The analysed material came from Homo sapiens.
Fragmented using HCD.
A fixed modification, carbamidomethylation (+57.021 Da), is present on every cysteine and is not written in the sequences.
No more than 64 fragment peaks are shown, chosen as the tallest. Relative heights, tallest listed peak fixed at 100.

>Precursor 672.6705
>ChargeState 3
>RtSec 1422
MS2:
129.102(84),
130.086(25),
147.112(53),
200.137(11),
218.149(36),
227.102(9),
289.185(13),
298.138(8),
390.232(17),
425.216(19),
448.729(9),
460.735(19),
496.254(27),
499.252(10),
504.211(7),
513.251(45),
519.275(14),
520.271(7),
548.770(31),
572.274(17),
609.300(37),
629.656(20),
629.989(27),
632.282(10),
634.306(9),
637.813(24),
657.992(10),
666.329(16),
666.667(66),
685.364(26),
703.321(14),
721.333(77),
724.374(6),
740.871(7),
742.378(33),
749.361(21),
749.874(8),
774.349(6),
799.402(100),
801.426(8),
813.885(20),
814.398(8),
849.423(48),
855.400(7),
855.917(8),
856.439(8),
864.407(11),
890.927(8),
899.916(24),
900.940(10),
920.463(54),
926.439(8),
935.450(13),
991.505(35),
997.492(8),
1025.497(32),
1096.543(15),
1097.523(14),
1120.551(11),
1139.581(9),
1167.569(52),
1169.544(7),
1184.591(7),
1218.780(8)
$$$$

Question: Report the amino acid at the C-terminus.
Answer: Lysine, i.e. K.

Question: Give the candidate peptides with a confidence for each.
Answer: ESRAQLGGPEAAKSDETAAK
Confidence in the match: 99%

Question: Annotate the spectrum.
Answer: 129.10 = y1-H2O, 130.09 = y1-NH3, 147.11 = y1, 200.14 = y2-H2O, 218.15 = y2, 227.10 = internal PE, 289.19 = y3, 298.14 = internal PEA, 390.23 = y4, 425.22 = y8^2, 448.73 = b9^2, 460.74 = y9^2, 496.25 = y10^2, 513.25 = b10^2, 519.28 = y5, 548.77 = b11^2, 572.27 = b5, 609.30 = y12^2, 629.66 = y19^3, 629.99 = y19^3 13C, 634.31 = y6, 637.81 = y13^2, 666.33 = y14^2, 666.67 = precursor-H2O^3, 685.36 = b6, 703.32 = y7-H2O, 721.33 = y7, 724.37 = b7-H2O, 742.38 = b7, 749.36 = b15^2, 799.40 = b8, 813.89 = b16^2, 849.42 = y8, 855.40 = b17-H2O^2, 864.41 = b17^2, 890.93 = b18-H2O^2, 899.92 = b18^2, 920.46 = y9, 926.44 = b19-H2O^2, 935.45 = b19^2, 991.51 = y10, 1025.50 = b10, 1096.54 = b11, 1120.55 = y11, 1139.58 = a12, 1167.57 = b12